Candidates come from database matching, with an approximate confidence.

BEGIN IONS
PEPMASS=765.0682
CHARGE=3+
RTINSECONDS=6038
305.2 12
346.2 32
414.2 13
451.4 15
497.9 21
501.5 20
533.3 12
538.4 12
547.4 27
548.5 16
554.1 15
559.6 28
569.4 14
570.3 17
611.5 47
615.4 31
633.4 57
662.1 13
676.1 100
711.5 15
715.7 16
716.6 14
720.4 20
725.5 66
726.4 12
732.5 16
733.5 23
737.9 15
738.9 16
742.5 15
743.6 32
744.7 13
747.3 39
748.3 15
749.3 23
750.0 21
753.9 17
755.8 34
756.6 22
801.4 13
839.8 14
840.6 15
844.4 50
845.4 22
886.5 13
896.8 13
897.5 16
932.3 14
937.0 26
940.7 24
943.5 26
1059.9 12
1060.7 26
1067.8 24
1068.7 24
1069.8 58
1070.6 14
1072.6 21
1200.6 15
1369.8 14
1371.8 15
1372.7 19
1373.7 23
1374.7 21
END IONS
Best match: (tmtpro)-RDDGVFVQEVTQNSPAAR - 0.99
Modified residues: a TMTpro tag on the N-terminus
Formula: C91[13C]7H158N28[15N]2O33
Calculated monoisotopic mass: 2292.1783 Da
Protein match: Neuroblast differentiation-associated protein AHNAK (AHNAK, Q09666)
Organism: Homo sapiens
Peptide ends: one end was not made by the enzyme
Residues whose order the peaks leave open: R1-D3, G4-F6, P15-R18
Labelled peaks: y4 (414.2) | y5 (501.5) | y6 (615.4) | y7 (743.6) | y8 (844.4) | y9 (943.5) | y10 (1072.6) | y11 (1200.6) | b3^2 (346.2) | b6^2 (497.9) | b7^2 (547.4) | b8^2 (611.5) | b9^2 (676.1) | b10^2 (725.5) | b14^2 (940.7) | a4 (720.4) | y7 M+1 (744.7) | y8 M+1 (845.4)

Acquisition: Sample from Homo sapiens. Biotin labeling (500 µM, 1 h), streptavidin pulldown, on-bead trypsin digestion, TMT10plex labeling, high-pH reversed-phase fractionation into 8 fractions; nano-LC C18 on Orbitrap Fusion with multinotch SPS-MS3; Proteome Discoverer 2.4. Sample conditions: strain: HEK293A; material: cells; extract: streptavidin pulldown of biotinylated proteins; multiplexed conditions: Galphaq(Q209L)-TurboID, Galphaq(wild type)-TurboID, TurboID-CaaX control. Cleaved with trypsin. How were the spectra acquired? On Orbitrap Fusion, using CID. Expect fragment mass errors of up to 0.5 m/z.